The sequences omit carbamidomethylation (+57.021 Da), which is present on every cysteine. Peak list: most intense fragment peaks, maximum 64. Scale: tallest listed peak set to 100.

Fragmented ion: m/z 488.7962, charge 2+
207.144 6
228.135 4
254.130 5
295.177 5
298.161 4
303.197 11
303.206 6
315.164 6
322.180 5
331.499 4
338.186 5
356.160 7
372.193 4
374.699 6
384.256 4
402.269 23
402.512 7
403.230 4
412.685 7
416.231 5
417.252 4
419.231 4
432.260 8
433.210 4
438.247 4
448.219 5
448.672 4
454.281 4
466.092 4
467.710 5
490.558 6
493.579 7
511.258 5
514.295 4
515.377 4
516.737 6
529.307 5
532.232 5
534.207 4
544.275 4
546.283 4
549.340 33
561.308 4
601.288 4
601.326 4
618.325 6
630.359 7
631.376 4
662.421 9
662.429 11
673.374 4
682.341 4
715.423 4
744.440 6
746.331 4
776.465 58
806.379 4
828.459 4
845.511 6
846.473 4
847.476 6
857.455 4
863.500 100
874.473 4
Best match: ISNIFVGVK
Confidence: high, 99%
Modifications: none | Molecular formula: C46H77N11O12 | Error: +2.6 ppm | Bond coverage: 6 of 8 | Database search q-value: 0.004 | Organism: Brucella abortus | Cleavage: one end was not made by the enzyme | Order not fixed by the main ion series: G7-K9
Peak identities: 228.135 = int(NI) | 303.206 = y3 | 315.164 = b3 | 402.269 = y4 | 417.252 = int(IFVG) | 432.260 = y8++ | 549.340 = y5 | 662.421 = y6 | 776.465 = y7 | 846.473 = y8-NH3 | 863.500 = y8

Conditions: Species of origin: Brucella abortus. Sample conditions: material: cell lysate; extract: Strep-tag affinity pull-down of MpcA (MagStrep XT beads). Enzyme: trypsin. Note that the instrument was timsTOF Pro.